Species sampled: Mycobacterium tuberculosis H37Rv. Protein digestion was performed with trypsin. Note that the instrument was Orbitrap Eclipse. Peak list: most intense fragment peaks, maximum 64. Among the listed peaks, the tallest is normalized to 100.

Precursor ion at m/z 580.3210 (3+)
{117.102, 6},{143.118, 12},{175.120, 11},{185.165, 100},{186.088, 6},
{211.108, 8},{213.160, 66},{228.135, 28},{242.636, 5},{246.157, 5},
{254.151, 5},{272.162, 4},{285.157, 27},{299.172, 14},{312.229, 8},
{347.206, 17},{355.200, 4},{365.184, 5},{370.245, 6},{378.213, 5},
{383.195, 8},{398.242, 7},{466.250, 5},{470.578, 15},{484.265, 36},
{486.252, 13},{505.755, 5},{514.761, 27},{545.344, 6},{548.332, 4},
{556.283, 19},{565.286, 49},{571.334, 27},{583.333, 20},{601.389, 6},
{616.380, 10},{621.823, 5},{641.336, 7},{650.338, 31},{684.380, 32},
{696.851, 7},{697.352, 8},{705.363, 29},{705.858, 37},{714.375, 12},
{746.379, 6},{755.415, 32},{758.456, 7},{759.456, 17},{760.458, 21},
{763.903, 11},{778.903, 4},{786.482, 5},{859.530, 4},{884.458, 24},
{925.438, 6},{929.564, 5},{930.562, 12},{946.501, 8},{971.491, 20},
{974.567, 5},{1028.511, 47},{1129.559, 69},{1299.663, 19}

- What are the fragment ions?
  y1 175.120, y2 246.157, y3 347.206, y4 484.265, y4++ 242.636, y5 583.333, y6 684.380, y7 755.415, y7++ 378.213, y8 884.458, y9 971.491, y9++ 486.252, y10 1028.511, y10++ 514.761, y11 1129.559, y11++ 565.286, y12++ 621.823, y13 1299.663, y13++ 650.338, y14++ 714.375, y15++ 763.903, b2 213.160, b3 312.229, y4-H2O 466.250, y10-H2O++ 505.755, y11-H2O++ 556.283, y13-H2O++ 641.336, y14-H2O++ 705.363, y14-NH3++ 705.858, a2 185.165, int(QG) 186.088, int(VQ) 228.135, int(GIT-H2O) 254.151, int(GIT) 272.162, int(VQG) 285.157, int(QGI) 299.172, int(IVQG) 398.242

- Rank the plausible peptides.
  VIVQGITGSEATVHTAR, probability 99%

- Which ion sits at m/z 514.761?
  At m/z 514.761: y10++, corresponding to the last 10 residues (GSEATVHTAR), charge 2+.